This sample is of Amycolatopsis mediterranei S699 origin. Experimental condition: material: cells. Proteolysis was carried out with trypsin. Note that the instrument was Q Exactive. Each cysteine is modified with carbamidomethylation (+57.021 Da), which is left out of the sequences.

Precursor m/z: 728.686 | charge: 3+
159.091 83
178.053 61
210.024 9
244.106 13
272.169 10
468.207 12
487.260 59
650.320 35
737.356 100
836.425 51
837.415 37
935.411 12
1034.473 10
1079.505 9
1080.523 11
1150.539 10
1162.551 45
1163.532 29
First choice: TPNEHGLADVAGWVSYGASPR, high
Modifications: none; Chemical formula: C96H142N28O31; Bonds covered: 9 of 20; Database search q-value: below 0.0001; From protein: MoxR-like ATPase (RAM_25205, A0A9R0NZL5); Protein's organism: Amycolatopsis mediterranei; Neutral mass: 2183.036 Da; Order not fixed by the main ion series: T1-D9, G17-S19, P20-R21
Labelled peaks:
* 737.356 = y7
* 159.091 = W immonium
* 487.260 = y5
* 836.425 = y8
* 1162.551 = b12
* 650.320 = y6
* 244.106 = int. GW
* 468.207 = b9 2+
* 935.411 = b9
* 1034.473 = b10
* 1150.539 = y11
* 272.169 = y2
* 1079.505 = y10